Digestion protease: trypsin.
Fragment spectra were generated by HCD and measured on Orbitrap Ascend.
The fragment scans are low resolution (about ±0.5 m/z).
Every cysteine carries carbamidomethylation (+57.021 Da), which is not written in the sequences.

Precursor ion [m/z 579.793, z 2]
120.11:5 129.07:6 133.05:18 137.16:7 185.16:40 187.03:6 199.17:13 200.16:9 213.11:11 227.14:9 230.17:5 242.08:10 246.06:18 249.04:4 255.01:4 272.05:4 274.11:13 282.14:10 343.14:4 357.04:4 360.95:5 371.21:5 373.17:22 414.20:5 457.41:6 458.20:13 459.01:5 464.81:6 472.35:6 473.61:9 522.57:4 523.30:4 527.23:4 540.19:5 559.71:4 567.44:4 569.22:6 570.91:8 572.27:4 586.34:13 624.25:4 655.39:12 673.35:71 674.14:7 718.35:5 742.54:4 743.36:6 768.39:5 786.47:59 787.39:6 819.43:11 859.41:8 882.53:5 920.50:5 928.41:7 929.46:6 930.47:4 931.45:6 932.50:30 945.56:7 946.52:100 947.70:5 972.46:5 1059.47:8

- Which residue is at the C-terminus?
  Arginine [R].

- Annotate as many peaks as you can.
  242.08 y2 +GR(+10)
371.21 y3 +E
458.20 y4 +S
586.34 y5 +Q
673.35 y6 +S
786.47 y7 +L
946.52 y8 +C
473.61 y8^2
1059.47 y9 +L
213.11 b2 +VL
373.17 b3 +C
569.22 y5-NH3
655.39 y6-H2O
768.39 y7-H2O
928.41 y8-H2O
185.16 y1 or a2
570.91 parent-H2O^2
459.01 y4 iso1
787.39 y7 iso1
947.70 y8 iso1

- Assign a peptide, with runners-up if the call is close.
  * VLCLSQSEGR(+10) (99%)

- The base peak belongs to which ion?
  The annotation at m/z 946.52 is y8, which stands for the last 8 residues (CLSQSEGR), charge 1+.

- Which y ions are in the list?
  y2, y3, y4, y5, y6, y7, y8 and y9.